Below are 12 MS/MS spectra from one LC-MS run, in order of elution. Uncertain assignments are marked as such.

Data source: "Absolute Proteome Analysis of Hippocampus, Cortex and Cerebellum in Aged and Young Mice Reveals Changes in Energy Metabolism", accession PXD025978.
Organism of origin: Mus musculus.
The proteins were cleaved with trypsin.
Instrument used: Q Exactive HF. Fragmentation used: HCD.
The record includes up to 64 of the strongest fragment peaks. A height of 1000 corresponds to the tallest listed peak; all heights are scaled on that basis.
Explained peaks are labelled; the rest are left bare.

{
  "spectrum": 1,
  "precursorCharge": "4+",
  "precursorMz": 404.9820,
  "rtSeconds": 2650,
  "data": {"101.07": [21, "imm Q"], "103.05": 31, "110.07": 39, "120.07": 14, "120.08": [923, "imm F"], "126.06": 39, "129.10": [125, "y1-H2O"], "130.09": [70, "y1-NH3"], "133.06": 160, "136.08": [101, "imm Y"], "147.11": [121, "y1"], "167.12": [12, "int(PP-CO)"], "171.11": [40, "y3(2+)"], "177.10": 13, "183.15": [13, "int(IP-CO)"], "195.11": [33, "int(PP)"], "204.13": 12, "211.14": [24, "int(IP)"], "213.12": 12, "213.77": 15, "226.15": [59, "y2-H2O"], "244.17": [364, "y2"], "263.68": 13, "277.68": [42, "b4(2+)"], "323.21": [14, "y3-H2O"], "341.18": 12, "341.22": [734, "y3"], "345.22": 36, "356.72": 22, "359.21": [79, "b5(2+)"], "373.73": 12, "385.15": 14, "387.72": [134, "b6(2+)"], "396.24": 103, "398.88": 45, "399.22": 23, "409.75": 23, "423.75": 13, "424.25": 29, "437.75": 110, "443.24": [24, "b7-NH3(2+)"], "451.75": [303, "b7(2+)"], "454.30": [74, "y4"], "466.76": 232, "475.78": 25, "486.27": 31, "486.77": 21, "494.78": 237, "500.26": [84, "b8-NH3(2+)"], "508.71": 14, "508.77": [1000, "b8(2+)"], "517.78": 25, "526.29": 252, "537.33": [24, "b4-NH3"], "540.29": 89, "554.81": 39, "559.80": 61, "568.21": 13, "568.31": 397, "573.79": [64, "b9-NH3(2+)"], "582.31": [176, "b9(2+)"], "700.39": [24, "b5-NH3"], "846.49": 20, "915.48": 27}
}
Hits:
1) RRQIYGQNFIPPK, probability 99%
Matched intensity: 67%
Bonds covered: 9 of 12
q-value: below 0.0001
Residues the ladder does not order: R1-I4

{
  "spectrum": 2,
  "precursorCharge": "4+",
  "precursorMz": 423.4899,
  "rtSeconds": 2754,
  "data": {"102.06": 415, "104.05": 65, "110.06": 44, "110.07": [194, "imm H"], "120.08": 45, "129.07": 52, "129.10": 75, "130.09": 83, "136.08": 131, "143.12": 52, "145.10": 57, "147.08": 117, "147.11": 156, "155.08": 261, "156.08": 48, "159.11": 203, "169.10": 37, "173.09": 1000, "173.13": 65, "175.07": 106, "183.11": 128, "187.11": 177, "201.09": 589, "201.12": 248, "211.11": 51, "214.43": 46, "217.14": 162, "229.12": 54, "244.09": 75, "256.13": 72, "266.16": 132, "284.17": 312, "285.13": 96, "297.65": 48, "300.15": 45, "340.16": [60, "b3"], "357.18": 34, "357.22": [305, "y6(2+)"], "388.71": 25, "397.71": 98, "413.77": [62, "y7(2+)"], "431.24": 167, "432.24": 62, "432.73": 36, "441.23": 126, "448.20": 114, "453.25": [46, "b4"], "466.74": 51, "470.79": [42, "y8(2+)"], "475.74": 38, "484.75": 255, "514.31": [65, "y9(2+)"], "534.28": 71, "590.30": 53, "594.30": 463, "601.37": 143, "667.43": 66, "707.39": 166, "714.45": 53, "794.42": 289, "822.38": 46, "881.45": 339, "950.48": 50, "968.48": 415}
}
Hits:
1) TTHLPNSNLPATRLR, probability 90%
Matched intensity: 8%
Bonds covered: 6 of 14
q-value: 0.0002
Residues the ladder does not order: T1-H3, P5-N6, P10-R15

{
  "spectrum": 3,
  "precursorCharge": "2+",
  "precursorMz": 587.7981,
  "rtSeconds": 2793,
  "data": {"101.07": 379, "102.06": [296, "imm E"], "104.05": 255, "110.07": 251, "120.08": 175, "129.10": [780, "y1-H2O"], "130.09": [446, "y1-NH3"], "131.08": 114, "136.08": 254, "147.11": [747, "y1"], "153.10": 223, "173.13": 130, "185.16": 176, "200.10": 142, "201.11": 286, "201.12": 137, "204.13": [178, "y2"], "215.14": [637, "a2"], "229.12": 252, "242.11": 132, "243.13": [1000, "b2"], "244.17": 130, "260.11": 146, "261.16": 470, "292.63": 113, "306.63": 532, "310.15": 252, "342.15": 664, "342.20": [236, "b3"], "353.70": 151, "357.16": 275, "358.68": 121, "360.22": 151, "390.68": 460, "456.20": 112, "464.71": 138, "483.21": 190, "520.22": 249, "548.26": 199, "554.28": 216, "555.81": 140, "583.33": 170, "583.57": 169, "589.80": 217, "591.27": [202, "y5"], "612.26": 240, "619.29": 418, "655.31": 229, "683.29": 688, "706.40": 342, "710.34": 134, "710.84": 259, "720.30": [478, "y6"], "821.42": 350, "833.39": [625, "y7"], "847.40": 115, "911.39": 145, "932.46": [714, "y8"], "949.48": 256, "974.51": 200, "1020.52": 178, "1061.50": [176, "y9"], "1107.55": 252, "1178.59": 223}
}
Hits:
1) LEVIEEEEGK, probability 99%
Matched intensity: 35%
Bonds covered: 7 of 9
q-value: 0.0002
Residues the ladder does not order: none

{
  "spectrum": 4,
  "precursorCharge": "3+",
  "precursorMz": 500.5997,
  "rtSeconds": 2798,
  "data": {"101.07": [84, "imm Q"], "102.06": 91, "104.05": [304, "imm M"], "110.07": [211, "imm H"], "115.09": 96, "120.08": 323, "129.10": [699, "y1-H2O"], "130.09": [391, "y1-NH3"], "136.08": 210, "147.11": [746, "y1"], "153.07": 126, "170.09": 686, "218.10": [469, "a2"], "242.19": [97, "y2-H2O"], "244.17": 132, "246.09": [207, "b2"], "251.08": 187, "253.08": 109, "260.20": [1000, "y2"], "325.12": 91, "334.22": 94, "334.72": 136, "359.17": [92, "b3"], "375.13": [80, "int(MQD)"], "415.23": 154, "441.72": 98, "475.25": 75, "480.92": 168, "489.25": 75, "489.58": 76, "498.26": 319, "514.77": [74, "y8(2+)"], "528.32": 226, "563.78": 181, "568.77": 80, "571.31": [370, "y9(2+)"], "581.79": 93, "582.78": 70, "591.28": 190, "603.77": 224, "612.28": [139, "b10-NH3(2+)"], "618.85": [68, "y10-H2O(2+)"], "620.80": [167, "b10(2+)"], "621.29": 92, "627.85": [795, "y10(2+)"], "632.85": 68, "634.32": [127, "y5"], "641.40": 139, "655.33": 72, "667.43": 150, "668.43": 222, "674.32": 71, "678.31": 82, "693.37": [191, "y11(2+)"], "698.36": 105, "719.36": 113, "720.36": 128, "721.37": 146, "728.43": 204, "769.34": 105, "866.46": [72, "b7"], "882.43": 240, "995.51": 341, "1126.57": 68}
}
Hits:
1) NMLIRTHMQDLK, probability 99%
Matched intensity: 49%
Bonds covered: 7 of 11
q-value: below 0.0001
Residues the ladder does not order: R5-H7, M8-D10
Another precursor seems to contribute: DGTSLLGNPK, charge 2, m/z 501.27; its peaks: y2 244.17, y4 415.23, y5 528.32, y6 641.40, y7 728.43

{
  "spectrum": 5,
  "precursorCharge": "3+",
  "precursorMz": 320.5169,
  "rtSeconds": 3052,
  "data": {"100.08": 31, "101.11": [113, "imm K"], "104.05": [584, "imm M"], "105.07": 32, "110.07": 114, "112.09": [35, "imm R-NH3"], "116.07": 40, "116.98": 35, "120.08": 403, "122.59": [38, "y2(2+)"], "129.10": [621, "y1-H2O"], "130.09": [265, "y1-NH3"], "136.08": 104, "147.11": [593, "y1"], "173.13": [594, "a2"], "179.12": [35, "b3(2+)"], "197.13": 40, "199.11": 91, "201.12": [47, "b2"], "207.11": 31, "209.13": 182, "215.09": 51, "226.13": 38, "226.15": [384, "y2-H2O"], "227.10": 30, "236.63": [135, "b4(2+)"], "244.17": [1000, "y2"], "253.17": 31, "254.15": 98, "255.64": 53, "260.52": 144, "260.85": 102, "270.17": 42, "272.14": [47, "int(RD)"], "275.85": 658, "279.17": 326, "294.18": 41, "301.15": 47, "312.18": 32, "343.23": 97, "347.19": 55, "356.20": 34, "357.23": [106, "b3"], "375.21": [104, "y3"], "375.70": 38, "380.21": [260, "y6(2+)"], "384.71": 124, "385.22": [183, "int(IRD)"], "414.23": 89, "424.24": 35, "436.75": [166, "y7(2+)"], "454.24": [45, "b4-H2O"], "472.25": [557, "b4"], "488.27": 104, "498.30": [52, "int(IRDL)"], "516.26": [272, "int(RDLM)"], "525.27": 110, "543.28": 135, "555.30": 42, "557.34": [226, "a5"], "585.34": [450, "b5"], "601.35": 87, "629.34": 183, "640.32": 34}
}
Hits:
1) SIRDLMPK, probability 90%
2) TVRDLMPK, probability 5%
Matched intensity: 64%
Bonds covered: 7 of 7
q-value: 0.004
Residues the ladder does not order: none

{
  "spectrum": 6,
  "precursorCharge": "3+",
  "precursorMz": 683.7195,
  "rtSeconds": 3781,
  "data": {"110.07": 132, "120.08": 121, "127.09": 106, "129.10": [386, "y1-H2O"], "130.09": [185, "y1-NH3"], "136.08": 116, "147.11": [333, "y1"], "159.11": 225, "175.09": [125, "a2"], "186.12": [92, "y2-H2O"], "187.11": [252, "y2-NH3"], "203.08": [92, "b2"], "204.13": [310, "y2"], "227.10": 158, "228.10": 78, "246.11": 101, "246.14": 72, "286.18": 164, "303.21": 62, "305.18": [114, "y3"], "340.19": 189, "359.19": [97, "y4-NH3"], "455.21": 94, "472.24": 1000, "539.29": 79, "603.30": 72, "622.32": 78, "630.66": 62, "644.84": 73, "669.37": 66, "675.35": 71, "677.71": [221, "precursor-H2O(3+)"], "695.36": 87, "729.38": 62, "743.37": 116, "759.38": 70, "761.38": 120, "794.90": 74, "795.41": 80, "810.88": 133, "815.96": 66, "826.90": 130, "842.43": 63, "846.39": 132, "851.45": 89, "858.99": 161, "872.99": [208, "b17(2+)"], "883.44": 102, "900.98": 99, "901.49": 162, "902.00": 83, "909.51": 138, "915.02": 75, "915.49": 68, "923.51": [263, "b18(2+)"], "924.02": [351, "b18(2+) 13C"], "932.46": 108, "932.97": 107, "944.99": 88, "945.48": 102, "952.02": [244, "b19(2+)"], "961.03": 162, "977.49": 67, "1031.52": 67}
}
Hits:
1) AMAQLRVPQLGPRAPSATGK, probability 60%

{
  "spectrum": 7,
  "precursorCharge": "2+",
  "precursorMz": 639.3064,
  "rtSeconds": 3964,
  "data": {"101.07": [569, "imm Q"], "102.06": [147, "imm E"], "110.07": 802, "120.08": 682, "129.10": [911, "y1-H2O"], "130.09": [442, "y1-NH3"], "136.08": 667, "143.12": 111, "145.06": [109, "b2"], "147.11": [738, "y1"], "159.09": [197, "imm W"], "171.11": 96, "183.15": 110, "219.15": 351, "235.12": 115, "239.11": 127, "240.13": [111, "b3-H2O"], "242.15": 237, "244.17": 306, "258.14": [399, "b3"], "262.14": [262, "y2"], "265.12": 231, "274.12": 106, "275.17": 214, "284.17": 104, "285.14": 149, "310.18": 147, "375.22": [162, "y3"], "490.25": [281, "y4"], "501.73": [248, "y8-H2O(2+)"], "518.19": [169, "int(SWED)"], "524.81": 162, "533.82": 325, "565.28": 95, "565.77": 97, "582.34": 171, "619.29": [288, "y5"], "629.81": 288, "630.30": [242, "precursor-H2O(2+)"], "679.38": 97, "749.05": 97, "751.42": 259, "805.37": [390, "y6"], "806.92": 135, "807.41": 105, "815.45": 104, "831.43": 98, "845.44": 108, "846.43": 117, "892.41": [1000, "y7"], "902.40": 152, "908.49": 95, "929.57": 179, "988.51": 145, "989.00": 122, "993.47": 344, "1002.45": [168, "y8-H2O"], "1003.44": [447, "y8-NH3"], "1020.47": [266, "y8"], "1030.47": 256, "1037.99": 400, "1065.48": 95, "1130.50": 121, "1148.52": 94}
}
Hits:
1) SGLQSWEDIDK, probability 99%
Matched intensity: 46%
Bonds covered: 9 of 10
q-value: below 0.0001
Residues the ladder does not order: S1-G2

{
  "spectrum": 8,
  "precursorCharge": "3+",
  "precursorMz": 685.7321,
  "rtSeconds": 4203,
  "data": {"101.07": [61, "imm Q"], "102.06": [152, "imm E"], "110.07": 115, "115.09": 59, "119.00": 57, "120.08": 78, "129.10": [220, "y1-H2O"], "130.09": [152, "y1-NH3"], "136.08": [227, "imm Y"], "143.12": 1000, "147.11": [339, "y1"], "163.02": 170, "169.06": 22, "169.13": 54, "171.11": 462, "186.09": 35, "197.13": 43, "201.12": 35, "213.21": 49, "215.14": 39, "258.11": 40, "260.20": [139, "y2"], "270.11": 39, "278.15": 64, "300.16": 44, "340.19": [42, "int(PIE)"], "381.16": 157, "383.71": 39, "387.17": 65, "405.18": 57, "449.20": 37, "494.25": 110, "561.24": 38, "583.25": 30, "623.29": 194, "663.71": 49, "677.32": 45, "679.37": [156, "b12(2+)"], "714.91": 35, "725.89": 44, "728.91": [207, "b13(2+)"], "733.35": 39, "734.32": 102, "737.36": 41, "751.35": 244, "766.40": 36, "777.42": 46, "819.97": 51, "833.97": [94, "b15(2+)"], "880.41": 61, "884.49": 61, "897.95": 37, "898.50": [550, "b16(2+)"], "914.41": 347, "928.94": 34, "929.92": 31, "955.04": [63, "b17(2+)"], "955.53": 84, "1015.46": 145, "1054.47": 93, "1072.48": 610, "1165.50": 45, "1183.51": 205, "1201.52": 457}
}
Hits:
1) YRVGLNRVAAQEVPIEIK, probability 90%
Matched intensity: 28%
Bonds covered: 5 of 17
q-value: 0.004
Residues the ladder does not order: Y1-E12, P14-I15
Another precursor seems to contribute: GIEGTYQELCMK, charge 2, m/z 686.32; its peaks: b2 171.11, y2 278.15, b3 300.16, y3 381.16, y4 494.25, y5 623.29, y6 751.35, y7 914.41, y8 1015.46, y9 1072.48, y10 1201.52

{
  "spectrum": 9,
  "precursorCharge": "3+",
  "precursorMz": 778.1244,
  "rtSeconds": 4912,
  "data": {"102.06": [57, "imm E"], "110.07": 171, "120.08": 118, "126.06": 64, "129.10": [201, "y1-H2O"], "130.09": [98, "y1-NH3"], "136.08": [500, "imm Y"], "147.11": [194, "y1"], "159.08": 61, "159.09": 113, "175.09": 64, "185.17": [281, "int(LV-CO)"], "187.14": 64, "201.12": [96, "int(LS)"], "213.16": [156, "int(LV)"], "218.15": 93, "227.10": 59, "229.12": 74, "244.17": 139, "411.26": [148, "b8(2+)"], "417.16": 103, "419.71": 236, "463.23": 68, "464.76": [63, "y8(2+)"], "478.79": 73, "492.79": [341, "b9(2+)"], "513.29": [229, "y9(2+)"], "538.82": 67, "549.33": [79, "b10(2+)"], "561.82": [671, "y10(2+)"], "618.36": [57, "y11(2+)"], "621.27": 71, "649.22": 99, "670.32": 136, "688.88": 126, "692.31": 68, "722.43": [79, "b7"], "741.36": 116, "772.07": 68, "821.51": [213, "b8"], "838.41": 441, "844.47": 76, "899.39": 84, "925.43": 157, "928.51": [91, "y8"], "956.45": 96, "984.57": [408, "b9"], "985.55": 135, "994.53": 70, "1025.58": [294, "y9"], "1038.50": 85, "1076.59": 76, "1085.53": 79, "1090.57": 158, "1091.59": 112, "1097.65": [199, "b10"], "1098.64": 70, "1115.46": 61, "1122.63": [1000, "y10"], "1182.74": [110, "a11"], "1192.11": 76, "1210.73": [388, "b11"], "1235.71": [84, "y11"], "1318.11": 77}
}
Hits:
1) GLVRAPQVYILPPPAEQLSRK, probability 90%
Matched intensity: 60%
Bonds covered: 8 of 20
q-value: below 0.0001
Residues the ladder does not order: G1-Q7, P14-R20

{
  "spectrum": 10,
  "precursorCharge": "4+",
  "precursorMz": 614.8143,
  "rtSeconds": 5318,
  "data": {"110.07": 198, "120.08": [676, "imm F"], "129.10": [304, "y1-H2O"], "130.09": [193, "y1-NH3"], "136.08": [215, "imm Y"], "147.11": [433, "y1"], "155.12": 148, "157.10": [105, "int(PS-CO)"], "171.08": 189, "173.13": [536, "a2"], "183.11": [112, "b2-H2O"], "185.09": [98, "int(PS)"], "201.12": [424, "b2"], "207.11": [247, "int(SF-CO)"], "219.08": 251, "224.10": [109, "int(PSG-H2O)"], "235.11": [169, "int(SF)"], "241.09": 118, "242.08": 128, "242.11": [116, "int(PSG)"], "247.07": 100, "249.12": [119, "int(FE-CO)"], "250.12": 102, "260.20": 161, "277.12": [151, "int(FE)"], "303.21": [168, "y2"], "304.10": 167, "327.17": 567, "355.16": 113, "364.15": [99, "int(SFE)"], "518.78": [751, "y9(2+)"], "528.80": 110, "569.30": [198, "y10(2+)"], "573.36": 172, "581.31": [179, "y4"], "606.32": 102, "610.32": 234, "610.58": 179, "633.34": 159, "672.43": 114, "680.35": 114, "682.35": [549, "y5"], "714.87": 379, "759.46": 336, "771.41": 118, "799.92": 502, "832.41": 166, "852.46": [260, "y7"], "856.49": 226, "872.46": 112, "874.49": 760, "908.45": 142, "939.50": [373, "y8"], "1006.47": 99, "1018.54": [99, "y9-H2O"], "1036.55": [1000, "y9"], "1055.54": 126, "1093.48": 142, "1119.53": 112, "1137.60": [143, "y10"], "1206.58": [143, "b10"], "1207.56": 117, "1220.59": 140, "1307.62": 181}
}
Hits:
1) ISFELMREPCITPSGITYDRK, probability 99%
Matched intensity: 53%
Bonds covered: 10 of 20
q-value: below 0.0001
Residues the ladder does not order: I1-S2, F3-C10, G15-I16, Y18-D19

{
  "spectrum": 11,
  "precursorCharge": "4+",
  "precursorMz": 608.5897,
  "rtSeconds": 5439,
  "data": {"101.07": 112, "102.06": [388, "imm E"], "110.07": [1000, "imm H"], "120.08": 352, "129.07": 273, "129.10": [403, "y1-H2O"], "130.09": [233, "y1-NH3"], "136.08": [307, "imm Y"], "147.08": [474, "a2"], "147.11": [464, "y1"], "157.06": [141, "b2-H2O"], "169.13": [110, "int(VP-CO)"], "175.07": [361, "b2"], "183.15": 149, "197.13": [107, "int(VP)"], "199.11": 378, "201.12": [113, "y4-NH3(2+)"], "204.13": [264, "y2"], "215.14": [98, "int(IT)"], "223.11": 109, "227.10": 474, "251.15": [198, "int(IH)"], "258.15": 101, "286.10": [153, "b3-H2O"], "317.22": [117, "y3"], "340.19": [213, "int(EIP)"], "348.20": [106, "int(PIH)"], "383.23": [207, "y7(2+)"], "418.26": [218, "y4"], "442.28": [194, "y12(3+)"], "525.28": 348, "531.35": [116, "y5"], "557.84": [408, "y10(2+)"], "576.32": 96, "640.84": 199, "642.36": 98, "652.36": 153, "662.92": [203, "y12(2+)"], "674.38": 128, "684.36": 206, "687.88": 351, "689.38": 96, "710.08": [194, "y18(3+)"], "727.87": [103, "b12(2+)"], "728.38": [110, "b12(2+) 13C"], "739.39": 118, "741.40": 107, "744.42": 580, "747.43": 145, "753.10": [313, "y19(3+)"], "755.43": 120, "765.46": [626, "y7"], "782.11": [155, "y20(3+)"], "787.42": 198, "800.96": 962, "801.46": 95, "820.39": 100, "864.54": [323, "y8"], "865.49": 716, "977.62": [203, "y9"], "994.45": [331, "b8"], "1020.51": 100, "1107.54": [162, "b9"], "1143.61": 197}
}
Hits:
1) SSEYERIEIPIHIVPHITIGK, probability 99%
Matched intensity: 56%
Bonds covered: 14 of 20
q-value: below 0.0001
Residues the ladder does not order: Y4-E8, P10-I11, P15-H16

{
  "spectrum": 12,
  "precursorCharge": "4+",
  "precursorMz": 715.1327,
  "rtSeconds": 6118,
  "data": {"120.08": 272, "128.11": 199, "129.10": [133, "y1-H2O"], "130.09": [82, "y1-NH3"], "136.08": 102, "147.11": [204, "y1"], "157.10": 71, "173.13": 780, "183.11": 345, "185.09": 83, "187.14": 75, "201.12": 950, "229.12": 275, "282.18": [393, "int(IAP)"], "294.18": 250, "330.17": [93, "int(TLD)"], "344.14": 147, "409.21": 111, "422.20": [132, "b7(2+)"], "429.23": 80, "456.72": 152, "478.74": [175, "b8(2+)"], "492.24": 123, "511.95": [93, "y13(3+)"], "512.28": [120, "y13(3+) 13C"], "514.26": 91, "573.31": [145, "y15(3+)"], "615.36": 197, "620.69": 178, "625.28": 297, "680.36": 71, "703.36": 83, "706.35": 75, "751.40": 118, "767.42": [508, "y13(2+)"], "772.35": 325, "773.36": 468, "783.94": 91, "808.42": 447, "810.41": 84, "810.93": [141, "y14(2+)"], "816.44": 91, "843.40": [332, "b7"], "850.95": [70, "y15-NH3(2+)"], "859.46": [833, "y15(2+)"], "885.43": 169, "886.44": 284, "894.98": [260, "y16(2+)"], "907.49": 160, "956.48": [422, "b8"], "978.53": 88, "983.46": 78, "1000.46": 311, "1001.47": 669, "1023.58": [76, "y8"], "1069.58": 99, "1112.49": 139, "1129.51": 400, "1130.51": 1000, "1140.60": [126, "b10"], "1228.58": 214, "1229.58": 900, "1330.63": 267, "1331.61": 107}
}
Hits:
1) DQRNTLDLIAPSPADVQHWVQGLRK, probability 90%
Matched intensity: 27%
Bonds covered: 8 of 24
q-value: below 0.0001
Residues the ladder does not order: D1-D7, P13-Q17, H18-R24
Another precursor seems to contribute: VTVEDLFSEDFK, charge 2, m/z 714.85; its peaks: b2 201.12, y2 294.18, y3 409.21, b4 429.23, y5 625.28, y6 772.35, y7 885.43, y8 1000.46, y9 1129.51, y10 1228.58